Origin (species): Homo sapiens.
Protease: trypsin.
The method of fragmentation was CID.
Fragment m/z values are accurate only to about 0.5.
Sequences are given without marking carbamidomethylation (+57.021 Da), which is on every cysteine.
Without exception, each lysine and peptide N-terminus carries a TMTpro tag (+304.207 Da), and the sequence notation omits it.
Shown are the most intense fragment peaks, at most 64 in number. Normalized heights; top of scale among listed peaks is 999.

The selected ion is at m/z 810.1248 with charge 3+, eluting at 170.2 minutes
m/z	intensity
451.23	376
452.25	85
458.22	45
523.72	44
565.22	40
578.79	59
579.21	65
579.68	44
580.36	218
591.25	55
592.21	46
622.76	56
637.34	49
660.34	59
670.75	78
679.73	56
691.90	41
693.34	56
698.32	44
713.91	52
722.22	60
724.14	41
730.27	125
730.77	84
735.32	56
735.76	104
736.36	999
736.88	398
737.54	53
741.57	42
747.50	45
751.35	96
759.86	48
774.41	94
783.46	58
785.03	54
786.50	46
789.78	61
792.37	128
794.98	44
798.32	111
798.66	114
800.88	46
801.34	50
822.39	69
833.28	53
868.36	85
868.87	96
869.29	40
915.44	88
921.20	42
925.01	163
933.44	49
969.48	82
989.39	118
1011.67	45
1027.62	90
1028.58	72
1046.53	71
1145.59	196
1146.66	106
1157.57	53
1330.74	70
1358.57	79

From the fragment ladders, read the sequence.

In neutral form, the 3+ precursor at m/z 810.1248 has a mass of 2427.353 Da.

y fragments, read from the C-terminus, starting with one water and one proton (19.018):
y1 451.23: +432.21 = K(+304.21)
y2 580.36: +129.13 = E
y3 693.34: +112.98 = L/I
y4 822.39: +129.05 = E
y5 969.48: +147.09 = F
What is left from the last y ion to MH+: 1458.88 = a stretch of undetermined residues

Here is the b series, read from the N-terminus and starting from a proton (1.007):
b ion 660.34: +659.33 = a stretch of undetermined residues
b ion 747.50: +87.16 = S
b ion 933.44: +185.94 = W
b ion 1046.53: +113.09 = L/I
b ion 1145.59: +99.06 = V
b ion 1330.74: +185.15 = a gap consistent with A + N, or G + Q

From b 1330.74, y 969.48 and the neutral mass: 129.15 = E

Putting the steps together: <gap 659.33>SWLV<gap 185.15>EFELEK. This is not a full sequence. Each L may be isoleucine.

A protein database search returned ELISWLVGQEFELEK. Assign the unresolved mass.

[TMTpro]-ELI accounts for the 659.33 gap (calc. 659.418).
GQ accounts for the 185.15 gap (calc. 185.080).
The peptide's calculated mass is 2427.355 Da.

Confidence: 99%
Peak assignments: 451.23 is y1; 452.25 is y1 isotope; 580.36 is y2; 660.34 is b3; 691.90 is y9++; 693.34 is y3; 730.27 is b10++; 747.50 is b4; 822.39 is y4; 868.87 is b12++; 915.44 is b5-H2O; 925.01 is b13++; 933.44 is b5; 969.48 is y5; 1046.53 is b6; 1145.59 is b7; 1146.66 is b7 isotope; 1330.74 is b9